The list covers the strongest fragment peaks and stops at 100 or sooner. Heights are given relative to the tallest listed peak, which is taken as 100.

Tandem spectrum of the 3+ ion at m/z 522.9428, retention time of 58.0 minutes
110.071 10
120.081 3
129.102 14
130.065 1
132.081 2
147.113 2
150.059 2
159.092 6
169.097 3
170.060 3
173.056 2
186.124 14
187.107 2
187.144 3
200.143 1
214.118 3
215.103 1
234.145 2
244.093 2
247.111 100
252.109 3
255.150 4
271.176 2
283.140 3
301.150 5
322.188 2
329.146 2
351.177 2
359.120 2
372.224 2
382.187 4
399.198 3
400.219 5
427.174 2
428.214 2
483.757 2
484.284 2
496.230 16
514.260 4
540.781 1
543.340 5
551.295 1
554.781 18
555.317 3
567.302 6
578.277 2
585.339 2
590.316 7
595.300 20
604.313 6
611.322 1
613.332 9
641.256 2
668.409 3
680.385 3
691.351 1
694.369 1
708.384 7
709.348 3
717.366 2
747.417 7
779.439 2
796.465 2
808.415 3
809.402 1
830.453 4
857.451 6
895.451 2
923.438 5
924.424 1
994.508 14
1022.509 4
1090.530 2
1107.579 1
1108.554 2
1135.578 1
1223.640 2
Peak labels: 150.059 [y1 +M] | 247.111 [y2 +P] | 691.351 [y12^2+] | 186.124 [b2 +GK] | 301.150 [b3 +D] | 400.219 [b4 +V] | 514.260 [b5 +N] | 613.332 [b6 +V] | 857.451 [b8 +PF] | 994.508 [b9 +H] | 1108.554 [b10 +N] | 554.781 [b10^2+] | 604.313 [b11^2+ +V] | 169.097 [b2-NH3] | 283.140 [b3-H2O] | 372.224 [a4] | 585.339 [a6] | 187.107 [internal DV-CO] | 214.118 [internal VN] | 215.103 [internal DV] | 252.109 [internal HN] | 329.146 [internal DVN] | 351.177 [internal HNV] | 382.187 [internal PFH] | 428.214 [internal DVNV] | 496.230 [internal PFHN] | 595.300 [internal PFHNV] | 708.384 [internal PFHNVL] | 110.071 [Imm-H] | 120.081 [Imm-F]
Interpretation: GKDVNVPFHNVLPM
Match confidence: very strong
Could also be: nothing close
Modifications: none | Monoisotopic mass: 1565.8024 Da | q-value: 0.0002 | Protein match: inositol-3-phosphate synthase (SMACR_06543, A0A8S8ZXD5) | Protein positions: 137-150 | Taxon: Sordaria macrospora | Precursor neutral mass: 1565.807 Da

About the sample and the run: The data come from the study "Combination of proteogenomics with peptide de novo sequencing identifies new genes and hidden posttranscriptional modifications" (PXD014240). The material is from Sordaria macrospora. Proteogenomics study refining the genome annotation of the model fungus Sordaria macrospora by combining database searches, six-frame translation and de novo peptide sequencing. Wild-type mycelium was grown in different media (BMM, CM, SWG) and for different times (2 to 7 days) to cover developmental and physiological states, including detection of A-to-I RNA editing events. Conditions of this sample: strain: R19027 (wild type); genotype: wild type; genome: PRJNA391581; material: mycelium; time: 7 days; medium: BMM liquid medium; method: trypsin digestion, pH 8. Protein cleavage by trypsin.